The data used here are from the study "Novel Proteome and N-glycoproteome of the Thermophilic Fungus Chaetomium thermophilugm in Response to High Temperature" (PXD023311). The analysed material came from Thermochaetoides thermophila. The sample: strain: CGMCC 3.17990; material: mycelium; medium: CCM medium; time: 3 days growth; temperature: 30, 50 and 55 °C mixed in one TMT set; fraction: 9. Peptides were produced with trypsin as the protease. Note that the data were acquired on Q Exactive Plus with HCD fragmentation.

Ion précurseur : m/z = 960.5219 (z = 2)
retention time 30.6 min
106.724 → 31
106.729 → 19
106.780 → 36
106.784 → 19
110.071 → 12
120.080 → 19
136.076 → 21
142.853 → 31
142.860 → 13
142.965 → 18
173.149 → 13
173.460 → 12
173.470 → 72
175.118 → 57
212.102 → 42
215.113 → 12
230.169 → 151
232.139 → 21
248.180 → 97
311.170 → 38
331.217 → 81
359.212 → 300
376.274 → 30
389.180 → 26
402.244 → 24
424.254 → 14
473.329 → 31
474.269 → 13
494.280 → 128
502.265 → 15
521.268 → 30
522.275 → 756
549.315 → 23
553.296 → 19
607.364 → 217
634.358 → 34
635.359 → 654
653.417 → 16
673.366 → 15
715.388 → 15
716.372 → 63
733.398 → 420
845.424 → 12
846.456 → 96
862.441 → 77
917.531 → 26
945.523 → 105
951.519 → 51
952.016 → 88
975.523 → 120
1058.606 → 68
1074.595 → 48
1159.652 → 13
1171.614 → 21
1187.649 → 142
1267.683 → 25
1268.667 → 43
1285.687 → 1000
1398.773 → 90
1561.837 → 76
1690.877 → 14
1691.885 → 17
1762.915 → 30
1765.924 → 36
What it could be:
#1 [TMT6plex]-EYIPNVIEPSFGIGR	99%
Bonds covered: 11 of 14
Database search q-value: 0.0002
From protein: glycine--tRNA ligase (CTHT_0023340, G0S4S3)
Protein positions: 496-510
Neutral mass: 1919.029 Da
Peak annotations: imm F 120.080 | imm Y 136.076 | y1 175.118 | int PN 212.102 | y2-NH3 215.113 | whole tag 230.169 | y2 232.139 | int PNV 311.170 | a1 331.217 | b1 359.212 | int PSFG 389.180 | y4 402.244 | int IPNV 424.254 | a2 494.280 | int PSFGI 502.265 | b2 522.275 | y5 549.315 | int PNVIE 553.296 | a3 607.364 | b3 635.359 | y7-H2O 715.388 | y7-NH3 716.372 | y7 733.398 | b5 846.456 | y8 862.441 | a6 917.531 | b6 945.523 | p-H2O^2 951.519 | p-NH3^2 952.016 | y9 975.523 | b7 1058.606 | y10 1074.595 | a8 1159.652 | y11-NH3 1171.614 | b8 1187.649 | b9-NH3 1267.683 | y12-NH3 1268.667 | y12 1285.687 | y13 1398.773 | y14 1561.837